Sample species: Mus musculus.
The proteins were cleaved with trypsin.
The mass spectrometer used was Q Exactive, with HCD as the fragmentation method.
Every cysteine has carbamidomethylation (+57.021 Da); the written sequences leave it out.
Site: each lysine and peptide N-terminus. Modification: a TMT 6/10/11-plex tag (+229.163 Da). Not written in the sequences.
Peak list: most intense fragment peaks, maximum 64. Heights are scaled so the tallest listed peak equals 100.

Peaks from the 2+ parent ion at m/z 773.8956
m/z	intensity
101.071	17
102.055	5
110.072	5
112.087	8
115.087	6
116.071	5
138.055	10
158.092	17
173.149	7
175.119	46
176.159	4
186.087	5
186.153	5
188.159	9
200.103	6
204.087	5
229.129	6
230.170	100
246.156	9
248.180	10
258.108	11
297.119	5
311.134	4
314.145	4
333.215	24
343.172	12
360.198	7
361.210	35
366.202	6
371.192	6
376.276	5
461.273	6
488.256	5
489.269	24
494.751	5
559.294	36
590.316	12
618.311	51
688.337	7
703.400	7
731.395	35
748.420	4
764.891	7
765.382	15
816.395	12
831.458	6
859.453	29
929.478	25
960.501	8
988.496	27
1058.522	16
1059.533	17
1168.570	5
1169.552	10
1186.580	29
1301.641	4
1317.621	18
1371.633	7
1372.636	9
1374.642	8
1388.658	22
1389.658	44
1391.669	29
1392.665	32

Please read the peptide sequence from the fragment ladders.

Precursor m/z = 773.8956, charge = 2+, neutral mass = 1545.777 Da.

Starting from water plus a proton (19.018), the y series reads from the C-terminus:
y1 175.119: +156.101 = R
y2 246.156: +71.037 = A
y3 360.198: +114.042 = N
y4 488.256: +128.058 = Q
y5 559.294: +71.038 = A
y6 688.337: +129.043 = E
y7 816.395: +128.058 = Q
y8 929.478: +113.083 = L/I
y9 1058.522: +129.044 = E
y10 1186.580: +128.058 = Q
Intact peptide (MH+) less the final y ion: 360.20 = M with the terminal +229.16

Reading from the N-terminal end, the b series starts at a proton (1.007):
b1 361.210: +360.203 = M with the terminal +229.16
b2 489.269: +128.059 = Q
b3 618.311: +129.042 = E
b4 731.395: +113.084 = L/I
b5 859.453: +128.058 = Q
b6 988.496: +129.043 = E
b7 1059.533: +71.037 = A
b9 1301.641: +242.108 = maybe E + L/I, or N + Q; order not shown
Subtract the last b ion from the whole peptide (MH+, less water): 227.13 = maybe A + R, or L/I + N, or Q + V; order not shown

The matched peptide reads MQELQEAQNAR and has a calculated mass of 1545.777 Da. These steps cannot tell L from I.

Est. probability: 0.99
Labelled peaks:
m/z 101.071: imm Q
m/z 102.055: imm E
m/z 112.087: imm R-NH3
m/z 158.092: y1-NH3
m/z 175.119: y1
m/z 186.087: NA internal
m/z 200.103: AQ internal
m/z 229.129: y2-NH3
m/z 230.170: whole tag
m/z 246.156: y2
m/z 258.108: QE internal
m/z 314.145: AQN internal
m/z 333.215: a1
m/z 343.172: y3-NH3
m/z 360.198: y3
m/z 361.210: b1
m/z 371.192: QEL internal
m/z 461.273: a2
m/z 488.256: y4
m/z 489.269: b2
m/z 559.294: y5
m/z 590.316: a3
m/z 618.311: b3
m/z 688.337: y6
m/z 703.400: a4
m/z 731.395: b4
m/z 764.891: precursor-H2O 2+
m/z 765.382: precursor-NH3 2+
m/z 816.395: y7
m/z 831.458: a5
m/z 859.453: b5
m/z 929.478: y8
m/z 960.501: a6
m/z 988.496: b6
m/z 1058.522: y9
m/z 1059.533: b7
m/z 1168.570: y10-H2O
m/z 1169.552: y10-NH3
m/z 1186.580: y10
m/z 1301.641: b9